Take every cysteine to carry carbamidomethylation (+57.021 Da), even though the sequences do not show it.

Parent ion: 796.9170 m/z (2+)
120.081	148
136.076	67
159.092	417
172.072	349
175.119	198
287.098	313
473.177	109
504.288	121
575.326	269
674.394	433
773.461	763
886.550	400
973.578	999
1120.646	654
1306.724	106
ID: NGDWFSIVVASNKR
Confidence in the match: 99%
Other candidates: -
Modified residues: none; Molecular formula: C71H109N21O21; Precursor error: +5.5 ppm; Explained intensity: 99%; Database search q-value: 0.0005; Order taken from the database: N1-G2, S11-K13
Fragment assignments: 175.119 is y1; 504.288 is y4; 575.326 is y5; 674.394 is y6; 773.461 is y7; 886.550 is y8; 973.578 is y9; 1120.646 is y10; 1306.724 is y11; 172.072 is b2; 287.098 is b3; 473.177 is b4; 120.081 is F immonium; 159.092 is W immonium

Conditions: The origin of the sample is Rattus norvegicus. The sample: method: nanoLC-MS/MS, data-dependent acquisition, label-free. Protein digestion was performed with trypsin.